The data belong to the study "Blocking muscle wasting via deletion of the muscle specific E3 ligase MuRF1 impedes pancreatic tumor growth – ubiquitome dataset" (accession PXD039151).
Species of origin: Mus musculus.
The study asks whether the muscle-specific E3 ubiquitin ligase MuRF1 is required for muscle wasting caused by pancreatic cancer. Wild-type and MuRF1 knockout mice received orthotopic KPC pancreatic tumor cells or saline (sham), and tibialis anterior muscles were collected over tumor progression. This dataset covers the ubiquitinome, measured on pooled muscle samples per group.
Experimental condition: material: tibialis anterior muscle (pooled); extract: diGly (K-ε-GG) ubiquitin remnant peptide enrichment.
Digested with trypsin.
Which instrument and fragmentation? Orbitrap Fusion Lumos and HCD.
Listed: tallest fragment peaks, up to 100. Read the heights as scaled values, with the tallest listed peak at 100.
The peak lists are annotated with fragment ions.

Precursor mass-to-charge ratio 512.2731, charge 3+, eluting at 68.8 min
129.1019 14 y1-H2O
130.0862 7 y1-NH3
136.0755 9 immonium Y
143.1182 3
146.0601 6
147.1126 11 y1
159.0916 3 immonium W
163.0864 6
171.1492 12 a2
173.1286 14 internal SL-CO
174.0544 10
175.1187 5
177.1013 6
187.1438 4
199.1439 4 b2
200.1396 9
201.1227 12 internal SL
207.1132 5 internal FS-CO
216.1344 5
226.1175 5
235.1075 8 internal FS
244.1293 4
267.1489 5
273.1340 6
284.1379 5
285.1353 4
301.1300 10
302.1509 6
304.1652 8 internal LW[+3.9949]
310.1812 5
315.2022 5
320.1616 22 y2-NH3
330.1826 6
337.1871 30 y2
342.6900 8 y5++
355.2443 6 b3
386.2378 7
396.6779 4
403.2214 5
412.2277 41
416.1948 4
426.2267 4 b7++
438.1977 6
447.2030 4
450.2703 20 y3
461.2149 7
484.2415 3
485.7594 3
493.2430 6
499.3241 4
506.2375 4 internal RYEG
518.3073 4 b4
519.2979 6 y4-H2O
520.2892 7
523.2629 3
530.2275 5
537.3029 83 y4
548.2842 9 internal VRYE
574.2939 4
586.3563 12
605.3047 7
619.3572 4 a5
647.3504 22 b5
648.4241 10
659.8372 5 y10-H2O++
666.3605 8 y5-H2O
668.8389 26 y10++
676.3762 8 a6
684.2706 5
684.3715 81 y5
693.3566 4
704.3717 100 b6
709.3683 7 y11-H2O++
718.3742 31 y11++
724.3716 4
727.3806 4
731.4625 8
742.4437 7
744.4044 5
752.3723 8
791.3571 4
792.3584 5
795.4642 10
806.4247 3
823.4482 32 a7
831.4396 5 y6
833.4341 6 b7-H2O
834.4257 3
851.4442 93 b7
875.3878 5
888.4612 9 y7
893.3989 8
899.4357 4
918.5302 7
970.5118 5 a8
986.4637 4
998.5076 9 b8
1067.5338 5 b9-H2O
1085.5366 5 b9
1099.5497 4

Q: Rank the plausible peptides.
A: VVRYEGFFSLW[+3.9949]K
Reliability: highly likely
Other candidates: n/a

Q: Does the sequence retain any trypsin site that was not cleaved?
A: After R3; 1 in total.

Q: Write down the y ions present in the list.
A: y1, y2, y3, y4, y5, y6, y7, y10 and y11.

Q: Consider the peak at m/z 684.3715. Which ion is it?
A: m/z 684.3715 corresponds to y5, i.e. the last 5 residues (FSLWK), charge 1+.

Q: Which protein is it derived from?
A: Mitochondrial 2-oxoglutarate/malate carrier protein (Slc25a11, Q9CR62), residues 269 to 280.